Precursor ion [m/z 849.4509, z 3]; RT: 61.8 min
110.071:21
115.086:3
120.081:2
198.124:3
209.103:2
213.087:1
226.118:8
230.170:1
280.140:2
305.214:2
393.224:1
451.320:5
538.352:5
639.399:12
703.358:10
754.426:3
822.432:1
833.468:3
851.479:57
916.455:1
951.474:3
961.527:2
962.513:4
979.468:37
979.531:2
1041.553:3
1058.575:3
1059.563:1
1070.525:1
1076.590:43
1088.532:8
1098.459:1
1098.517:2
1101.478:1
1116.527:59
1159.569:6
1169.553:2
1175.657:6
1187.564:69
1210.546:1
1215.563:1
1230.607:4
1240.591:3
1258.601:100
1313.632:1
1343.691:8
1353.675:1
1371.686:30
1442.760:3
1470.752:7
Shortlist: {"(tmtpro)-PGEDFEHAALVPQPDTSK(tmtpro)": "near certain"}
Chemical formula: C101[13C]14H178N24[15N]4O36; Theoretical neutral mass: 2545.3310 Da; Error: -0.0 ppm; Cleavages seen: 13 of 17; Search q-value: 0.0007; Taxon: Rattus norvegicus; Residues whose order the peaks leave open: P1-D4, F5-E6
Identified fragments:
110.071:21 (imm. H)
115.086:3 (?)
120.081:2 (imm. F)
198.124:3 (PQ-CO internal)
209.103:2 (HA internal)
213.087:1 (PD internal)
226.118:8 (PQ internal)
230.170:1 (?)
280.140:2 (HAA internal)
305.214:2 (whole tag)
393.224:1 (HAAL internal)
451.320:5 (y1)
538.352:5 (y2)
639.399:12 (y3)
703.358:10 (b4)
754.426:3 (y4)
822.432:1 (?)
833.468:3 (y5-H2O)
851.479:57 (y5)
916.455:1 (?)
951.474:3 (a6)
961.527:2 (y6-H2O)
962.513:4 (y6-NH3)
979.468:37 (b6)
979.531:2 (y6)
1041.553:3 (?)
1058.575:3 (y7-H2O)
1059.563:1 (y7-NH3)
1070.525:1 (?)
1076.590:43 (y7)
1088.532:8 (a7)
1098.459:1 (?)
1098.517:2 (b7-H2O)
1101.478:1 (?)
1116.527:59 (b7)
1159.569:6 (a8)
1169.553:2 (b8-H2O)
1175.657:6 (y8)
1187.564:69 (b8)
1210.546:1 (?)
1215.563:1 (?)
1230.607:4 (a9)
1240.591:3 (b9-H2O)
1258.601:100 (b9)
1313.632:1 (?)
1343.691:8 (a10)
1353.675:1 (b10-H2O)
1371.686:30 (b10)
1442.760:3 (a11)
1470.752:7 (b11)

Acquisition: The sample is from Rattus norvegicus. Conditions of this sample: material: hippocampus; time: aged (70 weeks old at start); tmt mix: ethanol gavage and water gavage rats; fraction: 18. Proteins were subjected to digestion with trypsin. Instrument | Q Exactive HF.